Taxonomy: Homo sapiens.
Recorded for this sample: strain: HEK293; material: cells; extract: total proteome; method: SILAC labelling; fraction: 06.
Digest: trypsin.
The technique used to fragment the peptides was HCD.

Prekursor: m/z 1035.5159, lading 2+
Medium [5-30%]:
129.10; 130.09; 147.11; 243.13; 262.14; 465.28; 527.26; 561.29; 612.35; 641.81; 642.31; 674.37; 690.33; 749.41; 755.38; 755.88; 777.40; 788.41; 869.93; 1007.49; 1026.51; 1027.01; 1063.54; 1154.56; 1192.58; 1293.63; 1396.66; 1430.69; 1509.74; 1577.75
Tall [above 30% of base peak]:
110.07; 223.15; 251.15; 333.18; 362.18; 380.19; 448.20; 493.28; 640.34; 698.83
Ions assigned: y1+ (147.11), y2+ (262.14), y3+ (333.18), y4+ (448.20), y5+ (561.29), y6+ (674.37), y7+ (788.41), y9+ (1063.54), y10+ (1192.58), y11+ (1293.63), y12+ (1430.69), y13+ (1577.75), b2+ (251.15), b3+ (380.19), b4+ (493.28), b5+ (640.34), b6+ (777.40), b8+ (1007.49), b9+ (1154.56), b10++ (641.81), b11+ (1396.66), b11++ (698.83), b12+ (1509.74), b12++ (755.38), y1-H2O+ (129.10), y1-NH3+ (130.09), b3-H2O+ (362.18), b11-NH3++ (690.33), a2+ (223.15), a4+ (465.28), a5+ (612.35), a6+ (749.41), parent-H2O++ (1026.51), parent-NH3++ (1027.01), internal LE (243.13), internal EIFH (527.26), H immonium (110.07), b10++ 13C (642.31), b12++ 13C (755.88)
Best match: HLEIFHTEFQNLLDADK
Estimated confidence: almost certain, 99%
Modified residues: none
Theoretical neutral mass: 2069.0218 Da
Backbone bonds with an ion: 15 of 16
Source protein: Cullin-1 (CUL1, Q13616)